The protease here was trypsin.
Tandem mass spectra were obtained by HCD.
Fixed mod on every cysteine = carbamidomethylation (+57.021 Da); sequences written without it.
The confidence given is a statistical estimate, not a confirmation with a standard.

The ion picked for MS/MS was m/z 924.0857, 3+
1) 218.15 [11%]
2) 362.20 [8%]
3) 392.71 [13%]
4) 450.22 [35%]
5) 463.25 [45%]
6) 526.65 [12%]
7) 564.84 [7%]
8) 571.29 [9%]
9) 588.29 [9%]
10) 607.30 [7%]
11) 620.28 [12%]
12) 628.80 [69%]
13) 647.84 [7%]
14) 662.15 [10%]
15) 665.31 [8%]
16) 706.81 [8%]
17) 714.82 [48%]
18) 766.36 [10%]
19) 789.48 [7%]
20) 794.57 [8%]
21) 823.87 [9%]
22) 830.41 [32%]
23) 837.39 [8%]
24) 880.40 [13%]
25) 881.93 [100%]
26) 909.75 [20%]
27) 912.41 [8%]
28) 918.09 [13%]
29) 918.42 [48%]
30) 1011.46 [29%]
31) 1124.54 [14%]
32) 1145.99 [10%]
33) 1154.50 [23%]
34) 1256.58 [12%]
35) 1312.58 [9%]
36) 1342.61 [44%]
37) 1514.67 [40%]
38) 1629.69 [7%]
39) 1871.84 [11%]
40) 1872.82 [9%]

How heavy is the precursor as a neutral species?
Subtract 1.00728 from the m/z and multiply the result by 3: 2769.235 Da.

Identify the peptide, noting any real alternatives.
(carb)-ELARRDDIEDGDSMISSATSDTGSAK (confidence 0.99)

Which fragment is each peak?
{"y2": 218.15, "y4": 362.20, "y5": 463.25, "y7": 665.31, "y8": 766.36, "y9": 837.39, "y11": 1011.46, "y12": 1124.54, "y14": 1342.61, "y16": 1514.67, "y17": 1629.69, "b6²⁺": 392.71, "b7²⁺": 450.22, "b9²⁺": 571.29, "b10": 1256.58, "b10²⁺": 628.80, "b12²⁺": 714.82, "b15²⁺": 880.40, "b21²⁺": 1154.50, "b25²⁺": 1312.58, "b10-NH3²⁺": 620.28, "b21-NH3²⁺": 1145.99, "prec-H2O³⁺": 918.09, "prec-NH3³⁺": 918.42}

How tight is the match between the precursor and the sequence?
Calculated m/z 924.0859 implies an error of -0.2 ppm.

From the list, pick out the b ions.
b6, b7, b9, b10, b12, b15, b21 and b25.